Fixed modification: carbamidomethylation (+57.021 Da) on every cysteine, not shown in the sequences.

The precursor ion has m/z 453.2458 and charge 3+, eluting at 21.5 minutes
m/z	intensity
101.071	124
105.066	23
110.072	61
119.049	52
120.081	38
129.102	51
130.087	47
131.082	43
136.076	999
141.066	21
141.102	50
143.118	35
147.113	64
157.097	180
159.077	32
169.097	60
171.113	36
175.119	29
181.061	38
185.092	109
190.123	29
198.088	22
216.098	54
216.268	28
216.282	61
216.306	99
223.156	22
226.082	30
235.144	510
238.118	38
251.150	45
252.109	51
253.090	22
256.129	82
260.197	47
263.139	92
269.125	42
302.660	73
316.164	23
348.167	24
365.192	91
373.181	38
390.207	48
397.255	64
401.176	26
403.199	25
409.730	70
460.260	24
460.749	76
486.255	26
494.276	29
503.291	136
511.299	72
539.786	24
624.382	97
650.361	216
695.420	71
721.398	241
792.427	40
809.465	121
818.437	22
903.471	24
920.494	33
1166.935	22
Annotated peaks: {"Imm-Q": 101.071, "Imm-H": 110.072, "y1-18": 129.102, "y1-17": 130.087, "int. AS-28": 131.082, "Imm-Y": 136.076, "int. AS-18": 141.066, "int. VA-28": 143.118, "y1": 147.113, "int. AS": 159.077, "int. VA": 171.113, "int. SQ-18": 198.088, "int. SQ": 216.098, "int. HL-28": 223.156, "a2": 235.144, "int. HL": 251.150, "int. NH": 252.109, "y2": 260.197, "b2": 263.139, "b3-18": 316.164, "int. LNH": 365.192, "y3": 397.255, "int. ASQN": 401.176, "b4-18": 403.199, "y8-17^2+": 460.749, "y4-17": 494.276, "y4": 511.299, "y10-17^2+": 539.786, "y5": 624.382, "y6": 695.420, "y7": 809.465, "y8-17": 920.494}
Peptide call: YVASQNALNHLK, probability 99%
Modified residues: none
Formula: C60H96N18O18
Precursor mass error: +0.4 ppm
Explained intensity: 61%
Cleavages seen: 8 of 11
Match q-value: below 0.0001
Protein: Paramyosin (EmuJ_000763300, A0A068YCY6)
Position in protein: 470-481
Protein's organism: Echinococcus multilocularis
Residues the ladder does not order: Y1-V2, A3-Q5
Looks chimeric with: SPAFINTR, 2+, precursor 453.25. Ions: y1 175.119, b2 185.092, b3 256.129, y3 390.207, y4 503.291, y5 650.361, y6 721.398

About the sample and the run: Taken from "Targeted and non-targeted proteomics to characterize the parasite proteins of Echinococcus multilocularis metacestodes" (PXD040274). Species: Echinococcus multilocularis. The sample: material: metacestode vesicle tissue; method: nanoLC C18, Q Exactive, data-dependent label-free. Cleavage enzyme: trypsin. The data were collected using HCD fragmentation.